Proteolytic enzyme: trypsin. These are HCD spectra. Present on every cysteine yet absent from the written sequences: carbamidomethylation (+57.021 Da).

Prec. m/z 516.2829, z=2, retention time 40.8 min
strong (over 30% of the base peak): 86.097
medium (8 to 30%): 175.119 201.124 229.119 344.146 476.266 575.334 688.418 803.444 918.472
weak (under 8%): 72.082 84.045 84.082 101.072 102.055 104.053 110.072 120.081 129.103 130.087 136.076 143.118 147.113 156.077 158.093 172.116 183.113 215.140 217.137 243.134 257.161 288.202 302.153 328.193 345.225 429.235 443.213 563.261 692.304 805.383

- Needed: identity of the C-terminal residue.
  R, arginine.

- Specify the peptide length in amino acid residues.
  A total of 9 residues.

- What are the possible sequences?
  {"IDDIVMAVR": "99%"}

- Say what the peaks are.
  86.097 (imm. L/I); 201.124 (a2+); 575.334 (y5+); 344.146 (b3+); 918.472 (y8+); 229.119 (b2+); 803.444 (y7+); 476.266 (y4+); 175.119 (y1+); 688.418 (y6+); 72.082 (imm. V); 104.053 (imm. M); 345.225 (y3+); 257.161 (y2-NH3+); 302.153 (int VMA); 443.213 (int DDIV); 158.093 (y1-NH3+)

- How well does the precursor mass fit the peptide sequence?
  The theoretical value, m/z 516.2813, yields a relative error of +3.0 ppm.

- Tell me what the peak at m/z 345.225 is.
  m/z 345.225 is y3+: the last 3 residues (AVR), charge 1+.

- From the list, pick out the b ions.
  b2 and b3.

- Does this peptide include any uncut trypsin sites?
  Zero missed sites.